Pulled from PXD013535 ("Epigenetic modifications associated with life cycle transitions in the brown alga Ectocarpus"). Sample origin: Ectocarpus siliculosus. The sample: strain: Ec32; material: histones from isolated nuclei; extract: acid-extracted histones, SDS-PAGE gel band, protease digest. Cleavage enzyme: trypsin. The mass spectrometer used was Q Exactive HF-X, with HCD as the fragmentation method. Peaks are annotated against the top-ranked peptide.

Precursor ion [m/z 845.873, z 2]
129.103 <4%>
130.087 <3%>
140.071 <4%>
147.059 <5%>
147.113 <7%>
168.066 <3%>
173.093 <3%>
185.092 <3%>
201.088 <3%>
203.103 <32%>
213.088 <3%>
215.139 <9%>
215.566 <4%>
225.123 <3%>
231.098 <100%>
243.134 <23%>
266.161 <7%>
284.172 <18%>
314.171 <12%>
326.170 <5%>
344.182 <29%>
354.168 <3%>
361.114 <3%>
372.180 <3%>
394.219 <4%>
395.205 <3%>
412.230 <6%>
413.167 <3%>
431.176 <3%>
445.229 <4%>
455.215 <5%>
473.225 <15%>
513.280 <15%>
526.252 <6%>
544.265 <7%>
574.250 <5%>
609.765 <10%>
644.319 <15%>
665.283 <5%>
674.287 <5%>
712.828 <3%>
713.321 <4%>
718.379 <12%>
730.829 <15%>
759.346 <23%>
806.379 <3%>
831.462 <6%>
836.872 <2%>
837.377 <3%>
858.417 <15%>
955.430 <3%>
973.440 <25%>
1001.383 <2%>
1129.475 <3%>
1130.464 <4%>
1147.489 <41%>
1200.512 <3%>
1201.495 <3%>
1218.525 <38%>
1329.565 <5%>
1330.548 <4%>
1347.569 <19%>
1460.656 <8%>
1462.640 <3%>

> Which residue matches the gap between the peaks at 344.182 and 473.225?
The spacing comes out at 129.043. That corresponds to glutamate (E), residue mass 129.043.

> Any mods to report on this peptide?
Yes. Modification(s): propionamide on C6.

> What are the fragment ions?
{"y1-H2O": 129.10, "y1-NH3": 130.09, "y1": 147.11, "int. EA-CO": 173.09, "int. EA": 201.09, "a2": 203.10, "b2-H2O": 213.09, "int. EL-CO": 215.14, "int. EL-H2O": 225.12, "b2": 231.10, "int. EL": 243.13, "y2-H2O": 266.16, "y2": 284.17, "int. LEA": 314.17, "b3-H2O": 326.17, "b3": 344.18, "int. ELE-H2O": 354.17, "int. ELE": 372.18, "y3-H2O": 394.22, "y3-NH3": 395.21, "y3": 412.23, "a4": 445.23, "b4-H2O": 455.22, "b4": 473.23, "y4": 513.28, "b5-H2O": 526.25, "b5": 544.27, "y9^2+": 574.25, "y10^2+": 609.77, "y5": 644.32, "y11-H2O^2+": 665.28, "y11^2+": 674.29, "y12^2+": 730.83, "y6": 759.35, "p-H2O^2+": 836.87, "p-H2O^2+ iso1": 837.38, "y7": 858.42, "y8-H2O": 955.43, "y8": 973.44, "y9-H2O": 1129.48, "y9-NH3": 1130.46, "y9": 1147.49, "y10-H2O": 1200.51, "y10-NH3": 1201.50, "y10": 1218.53, "y11-H2O": 1329.57, "y11-NH3": 1330.55, "y11": 1347.57, "y12": 1460.66}

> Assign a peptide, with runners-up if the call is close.
* TELEAC(pam)DVDMTQHK (highly likely)

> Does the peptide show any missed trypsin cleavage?
Zero.